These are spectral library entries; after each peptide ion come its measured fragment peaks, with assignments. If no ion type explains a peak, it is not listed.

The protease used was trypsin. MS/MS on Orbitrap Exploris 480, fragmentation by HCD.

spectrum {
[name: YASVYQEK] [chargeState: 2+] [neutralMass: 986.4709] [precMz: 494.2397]
(129.101,5) <y(1)-H2O>,
(130.085,2) <y(1)-NH3>,
(136.075,100) <Y immonium>,
(147.112,3) <y(1)>,
(159.076,1) <internal AS>,
(159.112,5) <internal SV-CO>,
(187.107,3) <internal SV>,
(207.112,39) <a(2)>,
(235.106,13) <b(2)>,
(258.107,3) <internal QE>,
(258.144,6) <y(2)-H2O>,
(276.154,6) <y(2)>,
(292.127,10) <internal YQ>,
(304.126,3) <b(3)-H2O>,
(322.138,2) <b(3)>,
(350.167,2) <internal SVY>,
(386.202,5) <y(3)-H2O>,
(387.185,7) <y(3)-NH3>,
(404.211,6) <y(3)>,
(478.227,2) <internal SVYQ>,
(550.250,1) <y(4)-NH3>,
(567.274,18) <y(4)>,
(666.341,4) <y(5)>,
(736.349,1) <y(6)-NH3>,
(753.373,23) <y(6)>,
(806.401,2) <y(7)-H2O>,
(824.410,12) <y(7)>
}
Assignment confidence: almost certain

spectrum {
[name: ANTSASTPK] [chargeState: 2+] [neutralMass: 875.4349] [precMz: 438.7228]
(129.102,52) <y(1)-H2O>,
(130.086,15) <y(1)-NH3>,
(141.065,36) <internal SA-H2O>,
(147.112,29) <y(1)>,
(158.092,13) <a(2)>,
(159.076,5) <internal SA>,
(169.060,37) <b(2)-NH3>,
(186.086,55) <b(2)>,
(188.103,6) <internal NT-CO>,
(216.097,8) <internal NT>,
(226.155,20) <y(2)-H2O>,
(244.164,100) <y(2)>,
(270.108,5) <b(3)-NH3>,
(287.135,7) <b(3)>,
(337.175,5) <y(7)-H2O 2+>,
(345.210,15) <y(3)>,
(394.200,22) <y(8)-H2O 2+>,
(403.203,8) <y(8) 2+>,
(429.715,5) <parent-H2O 2+>,
(432.244,18) <y(4)>,
(503.280,45) <y(5)>,
(572.307,5) <y(6)-H2O>,
(590.313,54) <y(6)>,
(673.354,7) <y(7)-H2O>,
(691.359,59) <y(7)>,
(788.381,9) <y(8)-NH3>,
(805.400,8) <y(8)>
}
Assignment confidence: almost certain

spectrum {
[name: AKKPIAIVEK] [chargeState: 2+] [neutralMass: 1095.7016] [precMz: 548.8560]
(129.102,100) <y(1)-H2O>,
(130.086,4) <y(1)-NH3>,
(147.112,8) <y(1)>,
(183.112,2) <b(2)-NH3>,
(200.138,12) <b(2)>,
(258.144,4) <y(2)-H2O>,
(276.154,4) <y(2)>,
(282.180,8) <internal PIA>,
(328.234,2) <b(3)>,
(375.222,4) <y(3)>,
(385.242,2) <y(7) 2+>,
(395.263,8) <internal PIAI>,
(440.776,2) <y(8)-NH3 2+>,
(449.290,4) <y(8) 2+>,
(488.309,3) <y(4)>,
(494.331,5) <internal PIAIV>,
(559.343,5) <y(5)>,
(623.370,3) <internal PIAIVE>,
(672.430,2) <y(6)>,
(751.470,3) <y(7)-H2O>,
(769.478,37) <y(7)>,
(897.573,9) <y(8)>
}
Assignment confidence: almost certain